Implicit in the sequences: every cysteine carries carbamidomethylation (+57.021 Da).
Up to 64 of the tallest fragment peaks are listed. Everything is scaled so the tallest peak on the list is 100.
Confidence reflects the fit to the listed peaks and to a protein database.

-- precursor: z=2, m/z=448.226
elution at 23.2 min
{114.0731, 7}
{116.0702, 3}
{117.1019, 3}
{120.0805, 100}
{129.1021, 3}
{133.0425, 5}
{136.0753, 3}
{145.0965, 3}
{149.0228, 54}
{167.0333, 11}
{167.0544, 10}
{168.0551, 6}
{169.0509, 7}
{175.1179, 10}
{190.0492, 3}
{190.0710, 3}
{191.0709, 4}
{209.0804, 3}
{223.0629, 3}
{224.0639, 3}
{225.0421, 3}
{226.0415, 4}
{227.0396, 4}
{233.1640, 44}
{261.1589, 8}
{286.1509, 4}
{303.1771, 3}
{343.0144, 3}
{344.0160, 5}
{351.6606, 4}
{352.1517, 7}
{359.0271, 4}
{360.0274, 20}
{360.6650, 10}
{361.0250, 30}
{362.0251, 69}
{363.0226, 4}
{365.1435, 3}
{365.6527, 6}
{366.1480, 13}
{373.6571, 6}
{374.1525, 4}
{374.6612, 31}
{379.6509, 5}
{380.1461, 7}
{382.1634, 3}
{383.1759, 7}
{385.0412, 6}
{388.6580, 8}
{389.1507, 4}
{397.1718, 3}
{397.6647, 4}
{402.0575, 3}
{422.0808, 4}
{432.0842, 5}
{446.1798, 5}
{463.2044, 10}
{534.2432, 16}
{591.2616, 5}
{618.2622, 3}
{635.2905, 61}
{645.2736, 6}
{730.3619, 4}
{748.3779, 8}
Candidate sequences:
1) FLTACQR (prob. 99%)
Formula: C38H62N12O11S | Explained intensity: 40% | Backbone bonds with an ion: 6 of 6 | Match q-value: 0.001 | Observed mass: 894.437 Da | Stretches of unproven order: none
Annotated peaks:
120.0805 → immonium F
635.2905 → y5
233.1640 → a2
534.2432 → y4
463.2044 → y3
175.1179 → y1
748.3779 → y6
261.1589 → b2
446.1798 → y3-NH3
133.0425 → immonium C(cam)
730.3619 → y6-H2O
286.1509 → y2-NH3
303.1771 → y2
618.2622 → y5-NH3

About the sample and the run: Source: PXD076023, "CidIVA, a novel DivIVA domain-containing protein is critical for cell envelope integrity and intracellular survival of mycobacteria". Sample details: organism: Mycobacterium smegmatis; material: cell lysate immunoprecipitate; treatment: anti-FLAG pull-down; time: 12 h growth. The protease used was trypsin. The fragmentation method was HCD, and the measurements were made on orbitrap.